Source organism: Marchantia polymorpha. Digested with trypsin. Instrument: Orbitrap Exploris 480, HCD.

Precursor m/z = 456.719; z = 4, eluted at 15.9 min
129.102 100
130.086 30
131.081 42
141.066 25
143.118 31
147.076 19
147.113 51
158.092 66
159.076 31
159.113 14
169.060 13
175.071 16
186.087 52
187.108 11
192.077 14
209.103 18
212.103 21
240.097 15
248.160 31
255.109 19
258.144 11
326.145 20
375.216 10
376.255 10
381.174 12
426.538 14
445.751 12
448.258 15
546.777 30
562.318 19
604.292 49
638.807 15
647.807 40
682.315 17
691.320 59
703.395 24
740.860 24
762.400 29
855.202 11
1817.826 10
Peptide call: NASAVSSDSDKAEADKTK
Confidence: very high, 99%
Mods: none
Share of listed intensity explained: 81%
Bonds covered: 12 of 17
Source protein: Clu domain-containing protein (Mp_6g08800, A0AAF6BQ08)
Residues: 942-959
Organism: Marchantia polymorpha
Neutral mass: 1822.847 Da
Residues whose order the peaks leave open: N1-A2, S3-A4, S9-D10, A12-E13, A14-D15
Identified fragments: y1-H2O 129.102, y1-NH3 130.086, internal AS-CO 131.081, internal AS-H2O 141.066, internal SS-CO 147.076, y1 147.113, a2 158.092, internal AS 159.076, internal VS-CO 159.113, b2-NH3 169.060, internal SS 175.071, b2 186.087, internal VS 187.108, y2 248.160, b3-H2O 255.109, internal SAV 258.144, b4-H2O 326.145, y3 376.255, y8^2+ 445.751, y10^2+ 546.777, y5 562.318, y11^2+ 604.292, y12-H2O^2+ 638.807, y12^2+ 647.807, y13-H2O^2+ 682.315, y13^2+ 691.320, y14^2+ 740.860, y7 762.400